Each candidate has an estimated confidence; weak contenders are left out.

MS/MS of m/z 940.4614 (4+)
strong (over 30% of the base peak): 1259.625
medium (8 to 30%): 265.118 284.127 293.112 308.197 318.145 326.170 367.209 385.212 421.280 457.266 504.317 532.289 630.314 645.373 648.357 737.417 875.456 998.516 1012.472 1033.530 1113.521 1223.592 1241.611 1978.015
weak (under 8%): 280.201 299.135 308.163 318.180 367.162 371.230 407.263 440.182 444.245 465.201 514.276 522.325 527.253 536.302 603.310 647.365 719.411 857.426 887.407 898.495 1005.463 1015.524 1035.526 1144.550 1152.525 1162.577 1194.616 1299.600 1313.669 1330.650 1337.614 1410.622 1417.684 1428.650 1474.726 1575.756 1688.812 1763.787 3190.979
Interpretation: ATYEFFNENGFTKVDPPILTGSAPEGTTELFHTK (good, 90%)
PTMs: none
Formula: C172H252N40O55
Matched intensity: 70%
Species: Priestia megaterium
Observed mass: 3757.816 Da
Stretches of unproven order: A1-E4, F5-D15, P16-L19, T28-E29, H32-K34
Marked peaks: internal TY at 265.12, internal YE at 293.11, a3 at 308.16, internal PPI at 308.20, b3-18 at 318.15, y8^3 at 326.17, y3-18 at 367.21, y3 at 385.21, internal PPIL at 421.28, internal YEF at 440.18, internal TKVD at 444.25, b4 at 465.20, y4-18 at 514.28, internal PPILT at 522.33, y4 at 532.29, y11^2 at 630.31, y5 at 645.37, y7 at 875.46, y19^2 at 998.52, y9-18 at 1015.52, y9 at 1033.53, y10-18 at 1144.55, y10 at 1162.58, y11-18 at 1241.61, y11 at 1259.63, y25-17^2 at 1313.67, y12 at 1330.65, y13 at 1417.68, y14 at 1474.73, y15 at 1575.76, b15 at 1763.79, y19-18 at 1978.02

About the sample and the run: The sample is from Priestia megaterium NBRC 15308 = ATCC 14581. Sample conditions: strain: NBRC 15308 (ATCC 14581). Peptides were generated by digestion with trypsin. Instrument | Q Exactive.